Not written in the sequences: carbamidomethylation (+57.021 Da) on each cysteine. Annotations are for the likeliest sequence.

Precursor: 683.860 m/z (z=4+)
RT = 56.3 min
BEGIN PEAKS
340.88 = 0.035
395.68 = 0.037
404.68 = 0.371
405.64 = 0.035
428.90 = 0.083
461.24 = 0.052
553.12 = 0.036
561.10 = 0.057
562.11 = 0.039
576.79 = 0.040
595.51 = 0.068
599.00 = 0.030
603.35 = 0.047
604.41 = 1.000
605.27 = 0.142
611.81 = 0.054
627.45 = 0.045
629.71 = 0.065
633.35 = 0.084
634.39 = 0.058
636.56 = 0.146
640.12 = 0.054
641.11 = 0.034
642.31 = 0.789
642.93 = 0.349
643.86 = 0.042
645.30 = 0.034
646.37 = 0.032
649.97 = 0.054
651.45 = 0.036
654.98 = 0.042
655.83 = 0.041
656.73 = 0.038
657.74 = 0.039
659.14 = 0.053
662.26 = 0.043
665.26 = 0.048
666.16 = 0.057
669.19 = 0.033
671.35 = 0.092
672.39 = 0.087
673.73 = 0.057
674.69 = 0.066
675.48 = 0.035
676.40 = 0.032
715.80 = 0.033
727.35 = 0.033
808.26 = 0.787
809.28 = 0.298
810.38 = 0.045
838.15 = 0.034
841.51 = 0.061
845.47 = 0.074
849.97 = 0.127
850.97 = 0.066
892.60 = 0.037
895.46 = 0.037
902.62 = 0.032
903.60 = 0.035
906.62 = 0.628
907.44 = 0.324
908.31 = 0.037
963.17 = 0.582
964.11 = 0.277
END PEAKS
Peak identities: 808.26 (y7), 404.68 (y7(2+)), 849.97 (b15(2+)), 906.62 (b16(2+) +L), 963.17 (b17(2+) +L), 642.31 (b17(3+)), 809.28 (y7+i)
Leading candidate: LVHQTILCHQNPVTGLLPASYDQK - probable
PTMs: only the fixed ones
Share of listed intensity explained: 43%
Bond coverage: 3 of 23
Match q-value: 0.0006
Measured neutral mass: 2731.411 Da

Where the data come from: The digest was prepared with trypsin. Tandem mass spectra were obtained by CID. Fragments were measured at unit resolution, so match them within 0.5 m/z.